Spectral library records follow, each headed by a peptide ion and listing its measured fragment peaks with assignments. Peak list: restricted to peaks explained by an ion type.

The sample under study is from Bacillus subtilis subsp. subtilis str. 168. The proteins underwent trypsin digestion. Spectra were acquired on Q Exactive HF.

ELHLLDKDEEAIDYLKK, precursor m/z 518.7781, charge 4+
102.06 7 a1
110.07 25 Imm-H
129.10 47 y1-H2O
130.09 9 y1-NH3
136.08 33 Imm-Y
147.11 12 y1
215.14 12 a2
242.19 6 int. LK
251.10 7 int. DY-CO
275.21 13 y2
276.18 15 y4^2
279.10 7 int. DY
333.69 6 y5^2
362.18 12 b3-H2O
380.19 8 b3
388.29 8 y3
514.28 96 precursor-H2O^4
514.53 100 precursor-NH3^4
551.36 10 y4
610.66 8 y15^3
638.31 14 b11-H2O^2
647.32 8 b11^2
666.38 24 y5
Chance of being right: 99%

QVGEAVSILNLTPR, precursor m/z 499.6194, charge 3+
175.12 20 y1
187.07 14 int. GE
200.14 21 a2
228.13 15 b2
255.15 15 y2-NH3
258.11 18 int. GEA
272.17 34 y2
373.22 50 y3
486.30 26 y4
600.35 100 y5
653.33 23 b7-H2O
713.43 48 y6
766.41 18 b8-H2O
Chance of being right: 99%